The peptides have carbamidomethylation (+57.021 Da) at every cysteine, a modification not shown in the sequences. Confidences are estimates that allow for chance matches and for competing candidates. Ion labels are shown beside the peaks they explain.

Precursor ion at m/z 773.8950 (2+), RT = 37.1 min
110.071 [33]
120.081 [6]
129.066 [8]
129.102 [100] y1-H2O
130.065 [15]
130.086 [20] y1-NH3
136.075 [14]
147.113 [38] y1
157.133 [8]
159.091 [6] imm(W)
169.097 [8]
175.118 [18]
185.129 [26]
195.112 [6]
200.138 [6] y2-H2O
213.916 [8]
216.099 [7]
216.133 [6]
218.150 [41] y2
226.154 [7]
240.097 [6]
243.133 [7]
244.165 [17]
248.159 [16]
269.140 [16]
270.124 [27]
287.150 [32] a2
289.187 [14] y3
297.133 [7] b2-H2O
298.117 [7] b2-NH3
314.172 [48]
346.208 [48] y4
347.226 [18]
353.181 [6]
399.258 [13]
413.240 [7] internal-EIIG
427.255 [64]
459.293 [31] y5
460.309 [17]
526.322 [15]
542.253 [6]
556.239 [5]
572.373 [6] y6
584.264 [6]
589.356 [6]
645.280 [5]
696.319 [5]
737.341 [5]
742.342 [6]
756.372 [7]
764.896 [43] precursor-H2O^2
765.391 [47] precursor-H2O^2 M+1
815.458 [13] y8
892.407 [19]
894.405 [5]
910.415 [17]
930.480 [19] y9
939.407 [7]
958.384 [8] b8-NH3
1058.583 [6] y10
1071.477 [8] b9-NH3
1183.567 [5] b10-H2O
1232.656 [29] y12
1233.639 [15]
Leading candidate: QWSSKDNEIIGAAK - 0.99
Molecular formula: C67H107N19O23
Precursor error: -2.1 ppm
Bonds covered: 10 of 13
Species: Dreissena polymorpha
Precursor neutral mass: 1545.775 Da
Stretches of unproven order: Q1-W2, N7-E8

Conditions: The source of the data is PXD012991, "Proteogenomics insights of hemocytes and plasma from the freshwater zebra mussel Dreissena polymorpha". In terms of species, the sample is from Dreissena polymorpha. Digestion: trypsin. The mass spectrometer was Q Exactive.